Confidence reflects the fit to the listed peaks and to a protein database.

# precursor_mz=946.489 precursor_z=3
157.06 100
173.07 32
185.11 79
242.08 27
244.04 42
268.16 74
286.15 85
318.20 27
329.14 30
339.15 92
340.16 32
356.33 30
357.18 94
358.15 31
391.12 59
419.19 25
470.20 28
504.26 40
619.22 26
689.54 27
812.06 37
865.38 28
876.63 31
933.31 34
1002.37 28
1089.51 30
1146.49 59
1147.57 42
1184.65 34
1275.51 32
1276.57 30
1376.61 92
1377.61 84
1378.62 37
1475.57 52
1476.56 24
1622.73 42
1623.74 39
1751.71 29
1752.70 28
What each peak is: 157.06: a2 | 357.18: b4 | 339.15: b4-H2O | 1376.61: y12 | 286.15: b3 | 1377.61: y12 isotope | 185.11: b2 | 268.16: b3-H2O | 1146.49: y10 | 1475.57: y13 | 1622.73: y14 | 1147.57: y10 isotope | 1623.74: y14 isotope | 812.06: y14++ | 933.31: y16++ | 1184.65: y20++ | 1275.51: y11 | 876.63: y15++ | 358.15: b4 isotope | 1089.51: y9 | 329.14: a4 | 1751.71: y15 | 1752.70: y15 isotope | 1002.37: y8 | 865.38: y7 | 470.20: b5 | 318.20: y2 | 619.22: y5 | 419.19: y3 | 1476.56: y13 isotope
Ranking:
- AITAIFDQLLEFVTEGSHFVEATYK[Label:13C(6)15N(2)] 0.99
Modified residues: a heavy SILAC label on K25 | Formula: C126[13C]6H197N27[15N]2O40 | Monoisotopic mass: 2836.4415 Da | Explained intensity: 80% | Protein: Mitofusin-1 (MFN1, Q8IWA4) | Protein positions: 17-41 | Taxon: Homo sapiens | Stretches of unproven order: A1-I2, F6-L9, F19-V20, E21-A22, Y24-K25

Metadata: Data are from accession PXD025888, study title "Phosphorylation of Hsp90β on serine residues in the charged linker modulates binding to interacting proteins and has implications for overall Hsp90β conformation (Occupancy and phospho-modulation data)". Origin (species): Homo sapiens. For these measurements the instrument was Orbitrap Fusion. MS2 resolution: low (0.5 m/z tolerance).